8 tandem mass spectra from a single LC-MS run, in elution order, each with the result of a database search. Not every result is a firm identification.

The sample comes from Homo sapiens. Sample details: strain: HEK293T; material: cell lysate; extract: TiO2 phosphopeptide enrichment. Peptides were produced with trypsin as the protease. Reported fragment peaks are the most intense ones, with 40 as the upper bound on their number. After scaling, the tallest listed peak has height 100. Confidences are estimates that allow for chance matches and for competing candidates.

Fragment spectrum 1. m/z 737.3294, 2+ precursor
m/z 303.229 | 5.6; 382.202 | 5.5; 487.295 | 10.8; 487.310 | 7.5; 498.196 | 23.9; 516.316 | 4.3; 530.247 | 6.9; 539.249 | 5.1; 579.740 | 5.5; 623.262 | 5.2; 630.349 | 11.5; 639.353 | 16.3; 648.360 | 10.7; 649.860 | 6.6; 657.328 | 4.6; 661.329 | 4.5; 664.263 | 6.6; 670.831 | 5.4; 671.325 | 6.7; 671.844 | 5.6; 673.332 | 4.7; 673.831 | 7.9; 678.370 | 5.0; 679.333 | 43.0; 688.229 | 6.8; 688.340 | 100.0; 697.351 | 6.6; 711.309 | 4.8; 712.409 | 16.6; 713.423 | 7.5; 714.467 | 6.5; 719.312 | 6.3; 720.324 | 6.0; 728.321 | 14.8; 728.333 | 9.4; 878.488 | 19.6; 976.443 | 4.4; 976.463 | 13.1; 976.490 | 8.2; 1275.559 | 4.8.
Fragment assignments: 487.295 [y4], 712.409 [y6 +PQ], 976.463 [y8 +PS[Phospho]], 498.196 [b4], 878.488 [y8-H3PO4], 530.247 [y9-H3PO4^2], 664.263 [b6-H3PO4], 688.340 [parent-H3PO4^2], 728.321 [parent-H2O^2]
ID: KTST[Phospho]PS[Phospho]PQPSKR (weak, 60%) or KT[Phospho]STPS[Phospho]PQPSKR (very weak, 15%) or KTS[Phospho]TPS[Phospho]PQPSKR (very weak, 10%)
The fragments leave the site open.

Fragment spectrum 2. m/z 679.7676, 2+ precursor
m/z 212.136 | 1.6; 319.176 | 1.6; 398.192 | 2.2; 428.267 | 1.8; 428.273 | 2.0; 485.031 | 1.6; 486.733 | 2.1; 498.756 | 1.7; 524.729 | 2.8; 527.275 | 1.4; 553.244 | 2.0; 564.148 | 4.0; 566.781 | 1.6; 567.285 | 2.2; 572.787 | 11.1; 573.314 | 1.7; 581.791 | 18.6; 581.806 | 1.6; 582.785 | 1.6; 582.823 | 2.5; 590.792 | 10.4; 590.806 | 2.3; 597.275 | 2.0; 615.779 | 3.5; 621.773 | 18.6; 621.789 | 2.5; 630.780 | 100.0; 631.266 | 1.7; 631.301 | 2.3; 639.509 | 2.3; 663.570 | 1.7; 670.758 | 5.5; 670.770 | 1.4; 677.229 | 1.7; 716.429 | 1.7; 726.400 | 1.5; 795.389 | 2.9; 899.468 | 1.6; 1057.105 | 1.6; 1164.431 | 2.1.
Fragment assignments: 428.273 [y3 +PRR], 795.389 [y6 +ISS[Phospho]], 398.192 [y6^2], 1164.431 [y9 +S[Phospho]SD], 564.148 [b5], 677.229 [b6 +I], 899.468 [y8-H3PO4], 630.780 [parent-H3PO4^2], 670.758 [parent-H2O^2]
ID: HGS[Phospho]SDISS[Phospho]PRR (moderate, 80%) or HGS[Phospho]SDIS[Phospho]SPRR (very weak, 15%) or HGSS[Phospho]DISS[Phospho]PRR (very weak, 5%)
The fragments leave the site open.

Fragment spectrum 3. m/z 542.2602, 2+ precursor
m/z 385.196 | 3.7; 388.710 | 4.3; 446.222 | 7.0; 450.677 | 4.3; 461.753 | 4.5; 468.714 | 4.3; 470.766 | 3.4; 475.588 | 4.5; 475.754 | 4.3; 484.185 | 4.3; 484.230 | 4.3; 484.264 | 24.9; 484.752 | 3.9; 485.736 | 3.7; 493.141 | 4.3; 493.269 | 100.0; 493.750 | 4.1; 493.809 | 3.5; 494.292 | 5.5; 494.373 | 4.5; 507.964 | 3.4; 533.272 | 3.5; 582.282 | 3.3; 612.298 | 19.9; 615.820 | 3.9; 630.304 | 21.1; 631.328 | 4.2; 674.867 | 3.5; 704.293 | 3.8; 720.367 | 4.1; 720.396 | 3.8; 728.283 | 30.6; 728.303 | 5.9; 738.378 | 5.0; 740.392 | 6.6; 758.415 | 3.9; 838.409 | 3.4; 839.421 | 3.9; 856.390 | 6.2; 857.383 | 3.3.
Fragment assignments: 728.283 [y6], 856.390 [y7 +K], 446.222 [y4-H3PO4], 630.304 [y6-H3PO4], 758.415 [y7-H3PO4], 738.378 [b7-H3PO4], 839.421 [b8-H3PO4], 493.269 [parent-H3PO4^2]
ID: NLKPSS[Phospho]ETK (weak, 60%) or NLKPS[Phospho]SETK (very weak, 20%) or NLKPSSET[Phospho]K (very weak, 20%)
The fragments leave the site open.

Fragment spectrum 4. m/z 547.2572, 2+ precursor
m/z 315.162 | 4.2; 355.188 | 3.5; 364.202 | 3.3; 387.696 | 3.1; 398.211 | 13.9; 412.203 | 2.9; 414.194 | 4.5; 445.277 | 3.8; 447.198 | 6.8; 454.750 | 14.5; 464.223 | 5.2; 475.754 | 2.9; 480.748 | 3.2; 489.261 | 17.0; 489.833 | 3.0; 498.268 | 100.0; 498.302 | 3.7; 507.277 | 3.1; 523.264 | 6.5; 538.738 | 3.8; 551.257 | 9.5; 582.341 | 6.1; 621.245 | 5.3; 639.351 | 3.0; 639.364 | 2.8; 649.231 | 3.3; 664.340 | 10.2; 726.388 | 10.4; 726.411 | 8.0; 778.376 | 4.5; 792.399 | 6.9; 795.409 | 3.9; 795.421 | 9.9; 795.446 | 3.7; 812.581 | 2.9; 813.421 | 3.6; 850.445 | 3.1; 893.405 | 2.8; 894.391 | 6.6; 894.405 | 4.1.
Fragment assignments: 445.277 [y4], 582.341 [y5 +H], 639.351 [y6 +G], 726.388 [y7 +S], 813.421 [y8 +S], 649.231 [b6], 315.162 [y3-NH3], 355.188 [y7-NH3^2], 795.409 [y8-H2O], 398.211 [y8-H2O^2], 454.750 [y9-H2O^2], 414.194 [b5-H3PO4], 551.257 [b6-H3PO4], 664.340 [b7-H3PO4], 792.399 [b8-H3PO4], 498.268 [parent-H3PO4^2], 538.738 [parent-NH3^2]
ID: S[Phospho]LSSGHLQGK (strong, 90%)

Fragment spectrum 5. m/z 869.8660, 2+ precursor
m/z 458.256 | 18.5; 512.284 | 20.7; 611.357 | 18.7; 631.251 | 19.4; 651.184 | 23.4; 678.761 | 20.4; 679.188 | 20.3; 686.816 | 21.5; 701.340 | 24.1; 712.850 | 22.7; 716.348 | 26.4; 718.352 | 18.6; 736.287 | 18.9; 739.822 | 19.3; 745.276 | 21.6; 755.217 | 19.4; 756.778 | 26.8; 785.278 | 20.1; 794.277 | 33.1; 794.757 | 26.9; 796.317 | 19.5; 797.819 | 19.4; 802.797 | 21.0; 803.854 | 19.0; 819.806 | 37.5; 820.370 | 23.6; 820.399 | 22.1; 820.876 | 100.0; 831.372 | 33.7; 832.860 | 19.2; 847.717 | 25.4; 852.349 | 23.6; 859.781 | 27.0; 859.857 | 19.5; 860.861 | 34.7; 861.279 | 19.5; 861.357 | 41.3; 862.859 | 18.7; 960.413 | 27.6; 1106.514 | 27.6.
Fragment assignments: 512.284 [y4], 611.357 [y5 +V], 712.850 [y13-H3PO4^2], 820.876 [parent-H3PO4^2], 860.861 [parent-H2O^2], 861.357 [parent-NH3^2]
ID: SENNSSNS[Phospho]DIVHVEK (very weak, 25%) or SENNSS[Phospho]NSDIVHVEK (very weak, 15%) or SENNS[Phospho]SNSDIVHVEK (very weak, 10%) or S[Phospho]ENNSSNSDIVHVEK (very weak, 5%) or something unlisted (weak, 45%)
The fragments leave the site open.

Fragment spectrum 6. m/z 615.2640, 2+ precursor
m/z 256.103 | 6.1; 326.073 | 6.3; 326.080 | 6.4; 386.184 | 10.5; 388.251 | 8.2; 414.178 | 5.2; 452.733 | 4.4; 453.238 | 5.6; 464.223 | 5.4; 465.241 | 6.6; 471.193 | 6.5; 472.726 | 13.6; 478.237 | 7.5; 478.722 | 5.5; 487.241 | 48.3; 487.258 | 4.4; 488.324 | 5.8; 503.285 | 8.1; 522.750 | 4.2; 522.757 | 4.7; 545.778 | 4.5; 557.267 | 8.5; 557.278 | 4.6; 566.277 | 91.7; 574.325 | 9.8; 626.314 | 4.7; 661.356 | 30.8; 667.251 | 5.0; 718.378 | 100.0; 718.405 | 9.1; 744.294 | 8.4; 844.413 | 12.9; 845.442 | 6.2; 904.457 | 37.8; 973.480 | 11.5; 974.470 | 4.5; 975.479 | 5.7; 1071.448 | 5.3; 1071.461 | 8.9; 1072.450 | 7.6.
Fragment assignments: 388.251 [y3 +QLK], 503.285 [y4 +D], 574.325 [y5 +A], 661.356 [y6 +S], 718.378 [y7 +G], 904.457 [y8 +W], 452.733 [y8^2], 1071.448 [y9 +S[Phospho]], 326.073 [b3 +SAS[Phospho]], 973.480 [y9-H3PO4], 487.241 [y9-H3PO4^2], 522.757 [y10-H3PO4^2], 414.178 [b4-H3PO4], 471.193 [b5-H3PO4], 744.294 [b8-H3PO4], 566.277 [parent-H3PO4^2]
ID: SAS[Phospho]WGSADQLK (strong, 95%)

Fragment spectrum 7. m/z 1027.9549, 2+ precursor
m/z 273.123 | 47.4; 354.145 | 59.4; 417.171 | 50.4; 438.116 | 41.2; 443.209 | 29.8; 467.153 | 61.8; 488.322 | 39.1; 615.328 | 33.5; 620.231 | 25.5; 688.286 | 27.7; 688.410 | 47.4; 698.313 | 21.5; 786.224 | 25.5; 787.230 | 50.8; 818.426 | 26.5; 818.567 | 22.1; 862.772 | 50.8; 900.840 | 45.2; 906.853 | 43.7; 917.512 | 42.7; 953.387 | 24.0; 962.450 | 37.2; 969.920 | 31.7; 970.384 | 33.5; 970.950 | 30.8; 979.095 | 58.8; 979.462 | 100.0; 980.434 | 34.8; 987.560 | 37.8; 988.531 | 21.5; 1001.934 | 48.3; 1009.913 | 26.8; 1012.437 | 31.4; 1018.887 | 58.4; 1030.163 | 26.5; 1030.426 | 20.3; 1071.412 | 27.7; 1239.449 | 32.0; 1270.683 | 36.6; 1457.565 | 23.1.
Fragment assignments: 273.123 [b3 +NGT], 417.171 [b5 +SG], 786.224 [b8 +SDS[Phospho]], 970.384 [b11-H3PO4]
ID: NGTSGSDS[Phospho]PGQAVEAEEIVK (weak, 50%) or NGTSGS[Phospho]DSPGQAVEAEEIVK (very weak, 5%) or something unlisted (weak, 45%)
The fragments leave the site open.

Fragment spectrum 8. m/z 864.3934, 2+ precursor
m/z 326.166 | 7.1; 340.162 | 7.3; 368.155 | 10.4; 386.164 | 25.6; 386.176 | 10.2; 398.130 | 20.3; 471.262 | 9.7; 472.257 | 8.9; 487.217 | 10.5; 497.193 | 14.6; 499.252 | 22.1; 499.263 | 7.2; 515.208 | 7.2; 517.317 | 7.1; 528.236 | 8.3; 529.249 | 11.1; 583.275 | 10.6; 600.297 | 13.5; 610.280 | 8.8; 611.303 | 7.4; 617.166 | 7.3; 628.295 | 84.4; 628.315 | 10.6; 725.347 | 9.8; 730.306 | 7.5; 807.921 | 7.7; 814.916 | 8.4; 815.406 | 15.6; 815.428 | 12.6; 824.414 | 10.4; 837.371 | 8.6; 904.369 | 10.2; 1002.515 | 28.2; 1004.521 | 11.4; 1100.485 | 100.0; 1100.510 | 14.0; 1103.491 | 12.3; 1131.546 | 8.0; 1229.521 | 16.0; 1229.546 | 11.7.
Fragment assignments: 528.236 [y4], 730.306 [y6 +DS], 904.369 [y8 +SS], 1100.485 [y10 +PV], 1229.521 [y11 +E], 386.164 [b5], 499.252 [b6 +L], 628.295 [b7 +E], 725.347 [b8 +P], 824.414 [b9 +V], 398.130 [y3-NH3], 1002.515 [y10-H3PO4], 1131.546 [y11-H3PO4], 368.155 [b5-H2O], 610.280 [b7-H2O], 600.297 [a7], 815.406 [parent-H3PO4^2]
ID: GGGDVLEPVSSDSLS[Phospho]TK (weak, 40%) or GGGDVLEPVSSDS[Phospho]LSTK (very weak, 20%) or GGGDVLEPVSSDSLST[Phospho]K (very weak, 20%) or something unlisted (very weak, 20%)
The fragments leave the site open.